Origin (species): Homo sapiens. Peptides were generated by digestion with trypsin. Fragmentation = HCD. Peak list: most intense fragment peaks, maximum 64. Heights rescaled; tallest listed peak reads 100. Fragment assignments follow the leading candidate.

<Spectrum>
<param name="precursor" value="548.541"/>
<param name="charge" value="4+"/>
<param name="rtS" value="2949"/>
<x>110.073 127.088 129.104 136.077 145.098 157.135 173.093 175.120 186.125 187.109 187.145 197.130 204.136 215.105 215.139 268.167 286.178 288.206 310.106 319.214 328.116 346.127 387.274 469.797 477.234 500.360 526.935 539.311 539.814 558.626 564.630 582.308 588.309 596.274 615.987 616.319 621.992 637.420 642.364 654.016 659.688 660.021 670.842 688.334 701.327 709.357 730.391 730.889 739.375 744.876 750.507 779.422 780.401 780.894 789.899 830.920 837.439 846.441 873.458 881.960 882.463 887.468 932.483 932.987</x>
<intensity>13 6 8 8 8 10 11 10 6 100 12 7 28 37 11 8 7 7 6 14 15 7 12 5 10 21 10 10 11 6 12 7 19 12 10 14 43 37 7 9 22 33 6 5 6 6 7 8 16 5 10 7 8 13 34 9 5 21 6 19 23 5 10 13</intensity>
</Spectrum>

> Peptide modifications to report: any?
No, none to report.

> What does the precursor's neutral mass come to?
2190.135 Da, found by subtracting 1.00728 from the m/z and multiplying the difference by 4.

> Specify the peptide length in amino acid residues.
20 residues.

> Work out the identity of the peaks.
y2 at 204.136, y5 at 477.234, y7 at 701.327, y12++ at 670.842, y13++ at 739.375, y14++ at 789.899, y14+++ at 526.935, y15++ at 846.441, y15+++ at 564.630, y16++ at 881.960, y16+++ at 588.309, y17++ at 932.483, y17+++ at 621.992, y18+++ at 659.688, b2 at 215.105, y1-H2O at 129.104, y2-H2O at 186.125, y14-H2O++ at 780.894, y15-H2O++ at 837.439, a2 at 187.109, int. TA-CO at 145.098, int. TA at 173.093, int. IT-CO at 187.145, int. IT-H2O at 197.130, int. IT at 215.139, int. ITA-H2O at 268.167, int. ITA at 286.178, imm. H at 110.073, y18+++ iso1 at 660.021, y16++ iso1 at 882.463, y17++ iso1 at 932.987

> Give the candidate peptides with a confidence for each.
DVITALTHRPWSLSHTGDGK
Match confidence: 99%